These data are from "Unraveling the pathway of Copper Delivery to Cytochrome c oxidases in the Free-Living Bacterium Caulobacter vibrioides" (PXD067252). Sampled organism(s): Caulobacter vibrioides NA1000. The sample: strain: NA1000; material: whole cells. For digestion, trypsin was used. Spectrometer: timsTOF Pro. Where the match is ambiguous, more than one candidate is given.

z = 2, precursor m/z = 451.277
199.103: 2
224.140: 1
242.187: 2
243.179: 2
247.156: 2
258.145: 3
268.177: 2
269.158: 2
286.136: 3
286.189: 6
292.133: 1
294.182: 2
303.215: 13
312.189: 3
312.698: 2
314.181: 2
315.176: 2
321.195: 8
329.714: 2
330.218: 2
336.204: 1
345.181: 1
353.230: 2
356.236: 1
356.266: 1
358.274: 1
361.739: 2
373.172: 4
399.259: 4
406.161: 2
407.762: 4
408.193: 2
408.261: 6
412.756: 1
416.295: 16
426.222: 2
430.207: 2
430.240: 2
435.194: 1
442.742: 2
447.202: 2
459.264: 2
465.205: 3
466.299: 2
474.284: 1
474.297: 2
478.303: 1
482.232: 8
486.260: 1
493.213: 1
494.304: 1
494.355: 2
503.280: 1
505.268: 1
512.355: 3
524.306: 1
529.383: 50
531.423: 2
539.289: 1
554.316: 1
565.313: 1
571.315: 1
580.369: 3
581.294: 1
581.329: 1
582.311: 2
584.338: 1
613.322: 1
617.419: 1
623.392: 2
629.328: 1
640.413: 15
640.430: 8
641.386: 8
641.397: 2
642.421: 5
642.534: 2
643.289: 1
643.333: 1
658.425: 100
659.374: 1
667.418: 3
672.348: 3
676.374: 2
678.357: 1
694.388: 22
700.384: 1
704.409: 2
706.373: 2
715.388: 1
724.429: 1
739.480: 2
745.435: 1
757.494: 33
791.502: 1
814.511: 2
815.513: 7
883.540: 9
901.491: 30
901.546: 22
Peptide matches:
#1 SGVELLKR (99%)
Share of listed intensity explained: 54% | Bonds covered: 6 of 7 | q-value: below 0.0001 | Protein: Localization factor PodJL (podJ, B8GXA0) | Position in protein: 743-750 | Organism: Caulobacter vibrioides | Neutral mass: 900.539 Da | Order not shown by the fragments: K7-R8
Matched peaks: 242.187 -> int(LK); 286.189 -> y2-NH3; 303.215 -> y2; 329.714 -> y5++; 373.172 -> b4; 407.762 -> y7++; 416.295 -> y3; 486.260 -> b5; 512.355 -> y4-NH3; 529.383 -> y4; 581.329 -> b6-H2O; 640.413 -> y5-H2O; 641.397 -> y5-NH3; 658.425 -> y5; 739.480 -> y6-H2O; 757.494 -> y6; 814.511 -> y7; 901.546 -> prec